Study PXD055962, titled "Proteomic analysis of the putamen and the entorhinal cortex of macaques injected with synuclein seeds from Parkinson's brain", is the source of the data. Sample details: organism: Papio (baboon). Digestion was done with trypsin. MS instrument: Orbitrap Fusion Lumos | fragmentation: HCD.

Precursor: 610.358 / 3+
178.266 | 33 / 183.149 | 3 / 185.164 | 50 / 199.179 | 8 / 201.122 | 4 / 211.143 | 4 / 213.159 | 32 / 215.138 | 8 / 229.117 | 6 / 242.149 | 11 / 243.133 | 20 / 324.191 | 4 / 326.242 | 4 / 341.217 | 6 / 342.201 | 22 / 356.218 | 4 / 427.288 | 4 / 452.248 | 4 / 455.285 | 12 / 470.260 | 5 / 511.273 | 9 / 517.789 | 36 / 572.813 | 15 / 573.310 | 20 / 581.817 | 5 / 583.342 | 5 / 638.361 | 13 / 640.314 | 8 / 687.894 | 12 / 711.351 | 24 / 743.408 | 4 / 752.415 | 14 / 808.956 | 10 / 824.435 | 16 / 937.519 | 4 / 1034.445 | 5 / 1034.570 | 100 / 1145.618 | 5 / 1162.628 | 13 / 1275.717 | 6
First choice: VLIEVLQPLIAEHQAR - 99%
Mods: none | Elemental formula: C83H141N23O23 | Monoisotopic mass: 1828.0571 Da | Cleavages seen: 11 of 15 | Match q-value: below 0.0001 | Precursor neutral mass: 1828.052 Da
Annotation: internal PL-CO 183.15; a2 185.16; internal EV-CO 201.12; internal PL 211.14; b2 213.16; internal IE-CO 215.14; internal EV 229.12; internal LQ 242.15; internal IE 243.13; internal IEV-H2O 324.19; b3 326.24; internal VLQ 341.22; internal IEV 342.20; internal LIE 356.22; a4 427.29; b4 455.29; internal EVLQ 470.26; y4 511.27; y9++ 517.79; y10-H2O++ 572.81; y10-NH3++ 573.31; y10++ 581.82; y11++ 638.36; y5 640.31; y12++ 687.89; y6 711.35; y13-H2O++ 743.41; y13++ 752.42; y14++ 808.96; y7 824.44; y8 937.52; y9 1034.57; y10 1162.63; y11 1275.72